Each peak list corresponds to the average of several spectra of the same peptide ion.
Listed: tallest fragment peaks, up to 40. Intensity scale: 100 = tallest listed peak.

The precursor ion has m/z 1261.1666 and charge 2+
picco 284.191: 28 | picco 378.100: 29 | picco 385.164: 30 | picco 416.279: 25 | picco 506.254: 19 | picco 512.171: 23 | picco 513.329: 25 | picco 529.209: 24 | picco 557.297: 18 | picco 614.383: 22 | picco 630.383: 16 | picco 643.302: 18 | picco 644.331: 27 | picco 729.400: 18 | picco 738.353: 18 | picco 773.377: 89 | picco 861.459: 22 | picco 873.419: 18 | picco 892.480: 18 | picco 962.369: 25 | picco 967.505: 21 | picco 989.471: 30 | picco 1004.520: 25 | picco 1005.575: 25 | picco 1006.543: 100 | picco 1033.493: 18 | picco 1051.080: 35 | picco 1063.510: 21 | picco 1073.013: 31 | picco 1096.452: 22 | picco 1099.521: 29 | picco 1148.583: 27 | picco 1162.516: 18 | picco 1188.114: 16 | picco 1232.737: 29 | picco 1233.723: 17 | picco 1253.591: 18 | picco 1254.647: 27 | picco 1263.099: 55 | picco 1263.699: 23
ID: ILGIC(cam)SEPEYQIILYDTPGVIK
Confidence: 99%
Calculated mass: 2520.3186 Da; Intensity explained: 28%; Source protein: GTPase ERA1, chloroplastic (ERA1, K7UTH7); Residues: 157-178; Residues whose order the peaks leave open: I1-G3, I4-C5, P8-Y10, Q11-I13, G19-K22
Peak assignments: b3 = 284.191, y4 = 416.279, y5 = 513.329, b5 = 557.297, y6 = 614.383, b6 = 644.331, y7 = 729.400, b7 = 773.377, y8 = 892.480, y9 = 1005.575, b10 = 1162.516

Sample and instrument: Derived from Zea mays. MS2 fragmentation method: CID.